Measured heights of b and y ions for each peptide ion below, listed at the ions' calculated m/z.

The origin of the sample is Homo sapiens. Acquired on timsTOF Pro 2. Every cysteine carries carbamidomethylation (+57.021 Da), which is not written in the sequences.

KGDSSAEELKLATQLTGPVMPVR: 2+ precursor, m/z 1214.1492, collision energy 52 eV
(698.402,69) y6
(1045.516,100) b10
(1198.661,58) y11
(1229.637,67) b12
(1571.828,69) b15

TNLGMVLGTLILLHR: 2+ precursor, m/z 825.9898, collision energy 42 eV
(216.098,88) b2
(312.178,47) y2
(329.182,38) b3
(386.203,20) b4
(425.262,21) y3
(517.244,70) b5
(538.346,53) y4
(616.312,70) b6
(651.430,20) y5
(729.396,58) b7
(764.514,90) y6
(786.418,25) b8
(865.562,59) y7
(922.583,100) y8
(1035.667,99) y9
(1134.736,67) y10
(1265.776,41) y11
(1322.798,65) y12
(1435.882,59) y13

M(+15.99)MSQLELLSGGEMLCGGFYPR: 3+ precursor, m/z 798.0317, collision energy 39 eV
(272.172,45) y2
(279.083,6) b2
(428.692,38) y7²⁺
(435.235,31) y3
(494.174,64) b4
(582.303,8) y4
(607.258,31) b5
(639.325,37) y5
(643.786,38) y11²⁺
(672.297,16) y12²⁺
(696.346,100) y6
(736.300,47) b6
(849.384,35) b7
(856.377,90) y7
(962.469,18) b8
(969.461,46) y8
(1049.501,31) b9
(1100.502,29) y9
(1286.566,27) y11
(1292.586,25) b12
(1343.587,6) y12
(1423.627,15) b13
(1430.619,18) y13

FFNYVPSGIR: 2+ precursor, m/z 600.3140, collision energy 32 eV
(295.144,51) b2
(345.224,62) y3
(409.187,23) b3
(432.257,19) y4
(529.309,100) y5
(572.250,17) b4
(628.378,66) y6
(671.319,26) b5
(791.441,68) y7
(905.484,71) y8
(1052.552,7) y9

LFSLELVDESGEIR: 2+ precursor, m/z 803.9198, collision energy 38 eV
(261.160,39) b2
(288.203,22) y2
(348.192,16) b3
(417.246,20) y3
(461.276,32) b4
(474.267,27) y4
(561.299,60) y5
(590.318,8) b5
(690.342,32) y6
(703.403,11) b6
(802.471,16) b7
(805.369,75) y7
(904.437,83) y8
(917.498,11) b8
(1017.521,100) y9
(1146.564,34) y10
(1259.648,29) y11
(1346.680,36) y12
(1493.748,5) y13